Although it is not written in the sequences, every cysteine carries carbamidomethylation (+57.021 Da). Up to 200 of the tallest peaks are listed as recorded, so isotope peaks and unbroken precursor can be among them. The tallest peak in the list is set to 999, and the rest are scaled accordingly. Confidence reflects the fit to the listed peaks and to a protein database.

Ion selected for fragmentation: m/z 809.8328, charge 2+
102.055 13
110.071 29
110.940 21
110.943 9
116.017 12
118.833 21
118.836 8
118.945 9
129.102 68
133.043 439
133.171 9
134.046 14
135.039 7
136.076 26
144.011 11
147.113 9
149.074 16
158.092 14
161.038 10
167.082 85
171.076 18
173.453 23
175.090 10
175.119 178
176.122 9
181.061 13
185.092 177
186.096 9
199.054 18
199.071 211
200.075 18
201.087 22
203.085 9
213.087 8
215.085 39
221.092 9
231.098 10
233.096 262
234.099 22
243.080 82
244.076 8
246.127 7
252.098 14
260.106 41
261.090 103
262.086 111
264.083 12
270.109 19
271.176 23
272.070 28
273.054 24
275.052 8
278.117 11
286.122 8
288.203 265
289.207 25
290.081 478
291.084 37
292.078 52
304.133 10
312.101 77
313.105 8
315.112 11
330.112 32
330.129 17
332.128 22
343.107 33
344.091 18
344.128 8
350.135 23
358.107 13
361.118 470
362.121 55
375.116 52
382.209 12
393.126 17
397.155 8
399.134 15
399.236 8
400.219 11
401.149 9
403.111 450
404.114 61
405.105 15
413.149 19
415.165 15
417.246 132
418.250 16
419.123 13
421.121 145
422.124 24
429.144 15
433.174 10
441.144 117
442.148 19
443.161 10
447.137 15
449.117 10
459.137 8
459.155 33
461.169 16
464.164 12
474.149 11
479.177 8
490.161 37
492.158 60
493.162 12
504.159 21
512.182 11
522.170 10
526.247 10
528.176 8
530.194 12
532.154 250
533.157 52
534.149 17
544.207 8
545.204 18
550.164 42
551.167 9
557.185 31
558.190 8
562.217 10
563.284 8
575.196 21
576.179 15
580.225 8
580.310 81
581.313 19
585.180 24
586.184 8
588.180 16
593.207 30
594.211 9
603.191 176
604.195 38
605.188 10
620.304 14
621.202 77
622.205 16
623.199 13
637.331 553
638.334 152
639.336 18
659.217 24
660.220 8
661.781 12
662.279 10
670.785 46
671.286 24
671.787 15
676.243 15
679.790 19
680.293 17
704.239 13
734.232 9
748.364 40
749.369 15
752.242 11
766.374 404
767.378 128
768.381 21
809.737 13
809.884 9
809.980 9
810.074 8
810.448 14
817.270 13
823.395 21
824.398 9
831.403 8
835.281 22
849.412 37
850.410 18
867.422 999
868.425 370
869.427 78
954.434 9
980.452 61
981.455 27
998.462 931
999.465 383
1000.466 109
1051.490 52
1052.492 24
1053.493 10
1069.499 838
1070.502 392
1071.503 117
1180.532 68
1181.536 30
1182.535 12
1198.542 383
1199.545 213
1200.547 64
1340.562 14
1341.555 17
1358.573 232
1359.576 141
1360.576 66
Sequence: EMCEAMTEGYEIR
How sure: 99%
Modifications: only the fixed ones
Chemical formula: C65H103N17O25S3
Calculated monoisotopic mass: 1617.6473 Da
Mass error: +2.3 ppm
Bonds covered: 11 of 12
Neutral mass: 1617.651 Da
Labelled peaks: 867.422 = y7, 998.462 = y8, 1069.499 = y9, 637.331 = y5, 290.081 = internal CE, 361.118 = internal CEA, 403.111 = b3-H2O, 133.043 = imm C(cam), 766.374 = y6, 1070.502 = y9 13C, 999.465 = y8 13C, 1198.542 = y10, 868.425 = y7 13C, 288.203 = y2, 233.096 = a2, 532.154 = b4-H2O, 1358.573 = y11, 1199.545 = y10 13C, 175.119 = y1, 603.191 = b5-H2O, 638.334 = y5 13C, 421.121 = b3, 1359.576 = y11 13C, 417.246 = y3, 767.378 = y6 13C, 1071.503 = y9 13C2, 262.086 = internal CE-CO, 1000.466 = y8 13C2, 261.090 = b2, 243.080 = b2-H2O, 580.310 = y4, 869.427 = y7 13C2, 621.202 = b5, 1180.532 = y10-H2O, 1360.576 = y11 13C2, 1200.547 = y10 13C2, 404.114 = b3-H2O 13C, 980.452 = y8-H2O, 492.158 = internal MCEA, 362.121 = internal CEA 13C, 1051.490 = y9-H2O, 533.157 = b4-H2O 13C, 292.078 = internal MC, 670.785 = y11-H2O++, 550.164 = b4, 748.364 = y6-H2O, 604.195 = b5-H2O 13C, 291.084 = internal CE 13C, 849.412 = y7-H2O, 343.107 = internal CEA-H2O, 1181.536 = y10-H2O 13C, 593.207 = a5, 272.070 = internal CE-H2O, 981.455 = y8-H2O 13C, 136.076 = imm Y, 289.207 = y2 13C, 1052.492 = y9-H2O 13C, 422.124 = b3 13C, 671.286 = y11-H2O++ 13C, 271.176 = y2-NH3, 350.135 = internal EGY, 835.281 = b7-H2O, 234.099 = a2 13C, 332.128 = internal EAM, 201.087 = internal EA, 768.381 = y6 13C2, 581.313 = y4 13C, 679.790 = y11++, 639.336 = y5 13C2, 850.410 = y7-H2O 13C, 680.293 = y11++ 13C, 1341.555 = y11-NH3, 393.126 = a3, 418.250 = y3 13C, 622.205 = b5 13C, 671.787 = y11-H2O++ 13C2, 749.369 = y6-H2O 13C, 1340.562 = y11-H2O, 158.092 = y1-NH3, 134.046 = imm C(cam) 13C, 620.304 = y5-NH3, 102.055 = a1, 264.083 = internal MC-CO, 1182.535 = y10-H2O 13C2, 493.162 = internal MCEA 13C, 752.242 = b6, 400.219 = y3-NH3, 304.133 = internal AMT, 522.170 = a4, 433.174 = internal EAMT, 526.247 = y9-H2O++, 175.090 = internal AM-CO, 231.098 = internal TE, 1053.493 = y9-H2O 13C2, 221.092 = internal GY, 203.085 = internal AM, 734.232 = b6-H2O, 176.122 = y1 13C, 594.211 = a5 13C, 551.167 = b4 13C, 399.236 = y3-H2O, 479.177 = internal EGYE, 213.087 = internal TE-H2O, 563.284 = y4-NH3, 286.122 = internal AMT-H2O

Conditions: Species in the dataset: Sulfurospirillum multivorans and Sulfurospirillum cavolei NBRC 109482. Proteins were cut into peptides with trypsin. MS/MS on Orbitrap Fusion, fragmentation by HCD.